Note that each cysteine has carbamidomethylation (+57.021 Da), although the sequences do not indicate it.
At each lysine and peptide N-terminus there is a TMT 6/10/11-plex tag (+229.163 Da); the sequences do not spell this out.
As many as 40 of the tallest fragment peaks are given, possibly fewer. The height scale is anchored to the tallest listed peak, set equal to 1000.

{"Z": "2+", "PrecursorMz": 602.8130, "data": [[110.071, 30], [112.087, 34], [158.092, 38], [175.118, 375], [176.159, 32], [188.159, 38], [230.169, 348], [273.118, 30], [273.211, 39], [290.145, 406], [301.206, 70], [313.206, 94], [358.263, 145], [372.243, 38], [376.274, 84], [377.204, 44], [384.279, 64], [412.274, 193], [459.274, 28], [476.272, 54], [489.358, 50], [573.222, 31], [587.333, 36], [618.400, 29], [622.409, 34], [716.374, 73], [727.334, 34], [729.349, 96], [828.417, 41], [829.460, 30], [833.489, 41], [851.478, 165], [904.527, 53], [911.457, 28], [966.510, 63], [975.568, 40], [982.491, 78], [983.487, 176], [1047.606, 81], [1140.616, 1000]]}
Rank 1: M[Oxidation]VPLNDDR - 0.98
Elemental formula: C47[13C]4H86N13[15N]O17S
Calculated mass: 1203.6121 Da
Mass error: -0.5 ppm
Explained intensity: 44%
Backbone bonds with an ion: 4 of 7
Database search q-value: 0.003
Precursor neutral mass: 1203.611 Da
Order not shown by the fragments: P3-D6
Fragment assignments:
* 112.087 = imm R-NH3
* 158.092 = y1-NH3
* 175.118 = y1
* 230.169 = whole tag
* 273.118 = y2-NH3
* 290.145 = y2
* 377.204 = b1
* 412.274 = b2-CH4SO
* 476.272 = b2
* 622.409 = b4-CH4SO
* 729.349 = y6
* 828.417 = y7
* 851.478 = b6-CH4SO
* 966.510 = b7-CH4SO

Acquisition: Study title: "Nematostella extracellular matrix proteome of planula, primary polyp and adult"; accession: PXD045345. The sample comes from Nematostella vectensis. Sample conditions: material: decellularized mesoglea (extracellular matrix). Proteolytic enzyme: trypsin. Data were collected on Q Exactive.